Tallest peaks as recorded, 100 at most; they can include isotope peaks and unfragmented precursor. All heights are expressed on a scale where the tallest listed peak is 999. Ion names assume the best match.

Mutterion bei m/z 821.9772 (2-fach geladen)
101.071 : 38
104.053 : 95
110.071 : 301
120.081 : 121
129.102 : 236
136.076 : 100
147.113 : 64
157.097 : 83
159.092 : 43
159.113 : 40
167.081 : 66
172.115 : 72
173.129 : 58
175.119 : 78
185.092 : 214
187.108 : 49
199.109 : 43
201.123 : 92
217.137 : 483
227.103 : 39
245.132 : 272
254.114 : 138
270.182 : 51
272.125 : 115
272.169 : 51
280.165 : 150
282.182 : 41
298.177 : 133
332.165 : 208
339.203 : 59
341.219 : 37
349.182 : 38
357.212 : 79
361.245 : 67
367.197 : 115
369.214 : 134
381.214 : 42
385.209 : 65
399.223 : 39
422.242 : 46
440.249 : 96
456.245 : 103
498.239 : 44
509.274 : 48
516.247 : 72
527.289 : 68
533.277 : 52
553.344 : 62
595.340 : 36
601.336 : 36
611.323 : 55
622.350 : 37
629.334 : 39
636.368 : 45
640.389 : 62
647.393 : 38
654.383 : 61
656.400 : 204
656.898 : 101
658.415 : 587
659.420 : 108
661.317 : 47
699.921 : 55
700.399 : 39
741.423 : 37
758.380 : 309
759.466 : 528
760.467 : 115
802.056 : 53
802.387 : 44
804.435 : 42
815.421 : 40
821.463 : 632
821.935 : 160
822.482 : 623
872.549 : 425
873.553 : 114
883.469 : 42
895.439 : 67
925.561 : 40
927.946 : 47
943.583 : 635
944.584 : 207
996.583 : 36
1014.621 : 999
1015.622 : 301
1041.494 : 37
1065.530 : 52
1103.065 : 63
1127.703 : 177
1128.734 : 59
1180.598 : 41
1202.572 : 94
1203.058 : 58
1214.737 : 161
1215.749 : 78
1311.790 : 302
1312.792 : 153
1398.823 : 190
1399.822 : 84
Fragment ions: imm M 104.053, y1-H2O 129.102, y1 147.113, internal SP-CO 157.097, internal SP-H2O 167.081, internal IS-CO 173.129, internal SP 185.092, internal TP 199.109, internal IS 201.123, a2 217.137, b2 245.132, internal SPS-H2O 254.114, internal SPS 272.125, internal ISP-H2O 280.165, internal ISP 298.177, b3 332.165, internal AALT 357.212, y3 361.245, internal PSIA 369.214, internal ISPS 385.209, internal LTPS 399.223, internal PSIAA 440.249, b5-H2O 498.239, b5 516.247, a6 601.336, b6-H2O 611.323, b6 629.334, y13-H2O^2 647.393, y13^2 656.400, y13^2+i 656.898, y6 658.415, y6+i 659.420, y14^2 699.921, y7 759.466, y7+i 760.467, y8 872.549, y8+i 873.553, y9 943.583, y9+i 944.584, y10 1014.621, y10+i 1015.622, y11 1127.703, y12 1214.737, y12+i 1215.749, y13 1311.790, y13+i 1312.792, y14 1398.823, y14+i 1399.822
Proposed peptide: MISPSIAALTPSLTLK
Match probability: 99%
Modified residues: none; Error: +1.4 ppm; Share of listed intensity explained: 66%; Cleavages seen: 11 of 15; Protein: Aminotransferase (Amuc_1589, B2ULM2); Protein positions: 3-18; Species: Akkermansia muciniphila; Precursor neutral mass: 1641.940 Da; Specificity: one end was not made by the enzyme; Order not fixed by the main ion series: M1-I2, P11-L13, T14-L15

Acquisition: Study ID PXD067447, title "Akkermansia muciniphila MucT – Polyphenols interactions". Source organism: Akkermansia muciniphila ATCC BAA-835. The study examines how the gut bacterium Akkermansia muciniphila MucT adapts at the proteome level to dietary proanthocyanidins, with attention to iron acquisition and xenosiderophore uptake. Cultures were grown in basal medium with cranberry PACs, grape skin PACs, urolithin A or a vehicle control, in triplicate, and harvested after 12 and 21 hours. Sample conditions: strain: MucT (ATCC BAA-835); material: cells; medium: basal medium; treatment: vehicle control; time: 12 h. The proteins had been digested by trypsin. MS instrument: Orbitrap Exploris 480 | fragmentation: HCD.